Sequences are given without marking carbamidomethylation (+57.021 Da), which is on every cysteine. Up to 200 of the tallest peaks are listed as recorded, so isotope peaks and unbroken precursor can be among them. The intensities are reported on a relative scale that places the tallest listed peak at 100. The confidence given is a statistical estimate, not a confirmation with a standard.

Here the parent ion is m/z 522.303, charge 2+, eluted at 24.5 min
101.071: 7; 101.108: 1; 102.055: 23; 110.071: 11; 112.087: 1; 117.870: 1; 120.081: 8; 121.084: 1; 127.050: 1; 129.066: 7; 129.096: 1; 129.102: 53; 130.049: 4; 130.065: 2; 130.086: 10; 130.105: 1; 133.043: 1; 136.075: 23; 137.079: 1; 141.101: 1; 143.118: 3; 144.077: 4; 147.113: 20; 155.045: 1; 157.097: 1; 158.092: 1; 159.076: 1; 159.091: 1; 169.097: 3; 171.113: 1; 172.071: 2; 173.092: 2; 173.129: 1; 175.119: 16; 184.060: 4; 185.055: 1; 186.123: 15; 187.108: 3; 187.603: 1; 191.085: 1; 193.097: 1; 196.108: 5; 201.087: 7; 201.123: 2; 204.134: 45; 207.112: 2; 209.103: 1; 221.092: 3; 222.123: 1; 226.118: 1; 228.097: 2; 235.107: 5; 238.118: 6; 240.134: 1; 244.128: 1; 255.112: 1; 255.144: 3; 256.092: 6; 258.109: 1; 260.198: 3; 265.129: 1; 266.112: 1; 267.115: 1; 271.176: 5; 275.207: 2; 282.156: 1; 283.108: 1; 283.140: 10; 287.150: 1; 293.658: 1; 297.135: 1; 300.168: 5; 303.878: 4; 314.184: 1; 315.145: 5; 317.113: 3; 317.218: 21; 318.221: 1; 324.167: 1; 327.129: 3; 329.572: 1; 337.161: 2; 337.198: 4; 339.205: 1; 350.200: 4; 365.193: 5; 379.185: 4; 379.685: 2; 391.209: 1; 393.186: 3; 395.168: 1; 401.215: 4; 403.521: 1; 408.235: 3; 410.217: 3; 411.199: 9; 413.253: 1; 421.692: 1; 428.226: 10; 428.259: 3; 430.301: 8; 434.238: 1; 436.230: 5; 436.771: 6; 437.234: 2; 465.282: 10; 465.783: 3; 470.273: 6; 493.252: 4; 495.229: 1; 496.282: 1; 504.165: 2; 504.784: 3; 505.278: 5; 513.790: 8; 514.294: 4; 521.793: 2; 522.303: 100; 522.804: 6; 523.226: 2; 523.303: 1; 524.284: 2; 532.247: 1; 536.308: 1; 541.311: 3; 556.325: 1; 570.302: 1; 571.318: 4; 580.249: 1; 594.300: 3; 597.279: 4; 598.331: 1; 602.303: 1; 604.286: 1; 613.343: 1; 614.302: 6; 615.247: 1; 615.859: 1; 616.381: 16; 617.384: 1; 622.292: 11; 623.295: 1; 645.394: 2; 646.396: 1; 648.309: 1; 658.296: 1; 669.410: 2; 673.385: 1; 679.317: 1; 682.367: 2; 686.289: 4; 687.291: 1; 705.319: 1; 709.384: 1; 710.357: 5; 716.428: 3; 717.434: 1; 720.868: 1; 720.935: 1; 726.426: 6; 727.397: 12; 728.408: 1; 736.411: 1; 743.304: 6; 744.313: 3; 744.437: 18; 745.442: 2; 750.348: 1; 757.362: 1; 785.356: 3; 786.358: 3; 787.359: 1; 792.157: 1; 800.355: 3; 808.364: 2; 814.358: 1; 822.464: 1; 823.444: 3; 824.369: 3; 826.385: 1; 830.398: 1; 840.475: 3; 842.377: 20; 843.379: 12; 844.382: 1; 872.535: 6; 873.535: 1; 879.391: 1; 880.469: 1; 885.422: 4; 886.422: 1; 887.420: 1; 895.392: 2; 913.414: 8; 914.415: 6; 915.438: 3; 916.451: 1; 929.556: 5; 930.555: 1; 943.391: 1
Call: NGKQWLLGK
Match confidence: confident
Alternative assignments: none close
Theoretical neutral mass: 1042.5924 Da
Intensity explained: 52%
Backbone bonds with an ion: 8 of 8
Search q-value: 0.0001
Observed mass: 1042.591 Da
Order not fixed by the main ion series: none
Marked peaks: 101.071 is Q immonium; 101.108 is K immonium; 129.102 is y1-H2O; 130.086 is y1-NH3; 144.077 is a2; 147.113 is y1; 155.045 is b2-NH3; 159.091 is W immonium; 172.071 is b2; 186.123 is y2-H2O; 187.108 is y2-NH3; 204.134 is y2; 282.156 is b3-H2O; 283.140 is b3-NH3; 300.168 is b3; 314.184 is int. GKQ; 317.218 is y3; 318.221 is y3 isotope; 410.217 is b4-H2O; 411.199 is b4-NH3; 413.253 is int. WLL; 428.226 is b4; 428.259 is y7-NH3++; 430.301 is y4; 436.771 is y7++; 465.282 is y8++; 465.783 is y8++ isotope; 470.273 is int. WLLG; 513.790 is parent-NH3++; 514.294 is parent-NH3++ isotope; 522.303 is parent++; 522.804 is parent++ isotope; 523.303 is parent++ 2nd isotope; 541.311 is int. QWLL; 556.325 is int. KQWL; 597.279 is b5-NH3; 614.302 is b5; 616.381 is y5; 617.384 is y5 isotope; 709.384 is b6-H2O; 710.357 is b6-NH3; 744.437 is y6; 745.442 is y6 isotope; 822.464 is b7-H2O; 823.444 is b7-NH3; 840.475 is b7; 872.535 is y7; 873.535 is y7 isotope; 880.469 is b8-NH3; 929.556 is y8; 930.555 is y8 isotope

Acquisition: organism=Homo sapiens. Deep label-free proteomics of cardiac biopsies taken during mitral valve surgery from patients with mitral valve regurgitation and dilated left atrium but no atrial fibrillation, comparing right atrium, left atrium and left ventricle. These runs cover only right atrial biopsies from three individuals, each pre-fractionated into 12 high-pH fractions. Sample conditions: material: right atrium biopsy; clinical group: mitral valve regurgitation; fraction: 4. Proteins were cut into peptides with trypsin. Instrument: Q Exactive, HCD.